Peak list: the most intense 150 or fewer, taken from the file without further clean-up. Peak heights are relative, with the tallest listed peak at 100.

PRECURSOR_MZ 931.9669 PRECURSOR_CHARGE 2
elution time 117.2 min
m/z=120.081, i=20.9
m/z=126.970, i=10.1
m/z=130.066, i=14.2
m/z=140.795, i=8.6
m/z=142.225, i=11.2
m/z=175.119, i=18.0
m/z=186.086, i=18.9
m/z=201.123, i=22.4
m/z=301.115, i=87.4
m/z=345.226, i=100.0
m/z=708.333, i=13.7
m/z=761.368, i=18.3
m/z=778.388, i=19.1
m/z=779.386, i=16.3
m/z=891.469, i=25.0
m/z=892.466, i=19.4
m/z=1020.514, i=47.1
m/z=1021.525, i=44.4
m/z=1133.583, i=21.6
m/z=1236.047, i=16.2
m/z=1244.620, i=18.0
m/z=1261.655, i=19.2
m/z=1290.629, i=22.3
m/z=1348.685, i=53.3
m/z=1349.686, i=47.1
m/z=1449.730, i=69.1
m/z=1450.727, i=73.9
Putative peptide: ANDITSQLEINFGDLGR
P(correct): 0.99
Mods: none | Monoisotopic mass: 1861.9170 Da | Explained intensity: 86% | Bond coverage: 11 of 16 | From protein: SERPINE1 mRNA-binding protein 1 (SERBP1, Q8NC51) | Taxon: Homo sapiens | Precursor neutral mass: 1861.919 Da | Order not fixed by the main ion series: A1-N2, N11-D14, L15-G16
Ion assignments: immonium F at 120.08, y1 at 175.12, b2 at 186.09, b3 at 301.12, y3 at 345.23, y7-NH3 at 761.37, y7 at 778.39, y7 13C at 779.39, y8 at 891.47, y8 13C at 892.47, y9 at 1020.51, y9 13C at 1021.53, y10 at 1133.58, y11-NH3 at 1244.62, y11 at 1261.66, y12 at 1348.69, y12 13C at 1349.69, y13 at 1449.73, y13 13C at 1450.73

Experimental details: The sample analysed here came from Homo sapiens. Experimental condition: strain: HCA2-hTert; material: primary fibroblasts; genotype: wild type; treatment: heavy SILAC labeling (13C6 Arg, 13C6 Lys); time: 4 days of labeling; medium: SILAC MEM with 15% dialyzed FBS; setting: confluent quiescent culture. Precursor fragmentation: HCD.